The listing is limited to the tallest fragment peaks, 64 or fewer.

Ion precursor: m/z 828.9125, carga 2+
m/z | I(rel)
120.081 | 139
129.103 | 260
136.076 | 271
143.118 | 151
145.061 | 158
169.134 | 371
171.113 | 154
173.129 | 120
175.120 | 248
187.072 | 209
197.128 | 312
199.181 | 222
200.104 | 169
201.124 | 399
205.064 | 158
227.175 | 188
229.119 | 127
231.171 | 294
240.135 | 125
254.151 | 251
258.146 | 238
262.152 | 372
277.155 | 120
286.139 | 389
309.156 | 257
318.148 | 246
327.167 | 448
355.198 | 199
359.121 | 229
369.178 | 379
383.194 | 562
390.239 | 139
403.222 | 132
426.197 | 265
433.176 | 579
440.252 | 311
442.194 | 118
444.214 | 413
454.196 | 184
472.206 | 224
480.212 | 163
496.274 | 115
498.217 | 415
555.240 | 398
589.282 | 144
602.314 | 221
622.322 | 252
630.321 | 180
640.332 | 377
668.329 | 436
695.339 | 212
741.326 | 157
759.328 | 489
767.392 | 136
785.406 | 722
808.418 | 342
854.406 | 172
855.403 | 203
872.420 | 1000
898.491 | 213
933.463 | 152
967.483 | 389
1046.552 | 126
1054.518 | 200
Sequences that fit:
#1 M[Oxidation]GLDPTQLPVGEN[Deamidated]GIV, probability 0.99
Chemical formula: C71H117N17O26S; Calculated monoisotopic mass: 1655.8076 Da; Precursor mass error: +1.7 ppm; Explained intensity: 48%; Cleavages seen: 8 of 15; Measured neutral mass: 1655.810 Da; Residues the ladder does not order: M1-G2, P5-Q7, P9-V10, G11-E12, N13-G14, I15-V16
Marked peaks:
ion	m/z
b2	205.064
y2	231.171
b3-CH4SO	254.151
int(GLD)	286.139
int(PTQ-H2O)	309.156
b3	318.148
int(PTQ)	327.167
int(GEN[Deamidated]G)	359.121
b4-CH4SO	369.178
int(GLDP)	383.194
y4	403.222
b4	433.176
int(PTQL)	440.252
int(DPTQ)	442.194
int(PVGEN[Deamidated])	498.217
int(PVGEN[Deamidated]G)	555.240
y6	589.282
b7-CH4SO	695.339
b7-H2O	741.326
y8-H2O	767.392
y8	785.406
b8-CH4SO	808.418
b8-H2O	854.406
b8	872.420
y9	898.491

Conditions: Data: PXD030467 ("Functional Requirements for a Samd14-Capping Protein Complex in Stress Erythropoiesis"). The sample: organism: Mus musculus; material: G1E-ΔEnh cells, anti-HA pulldown. The peptides were measured on Q Exactive.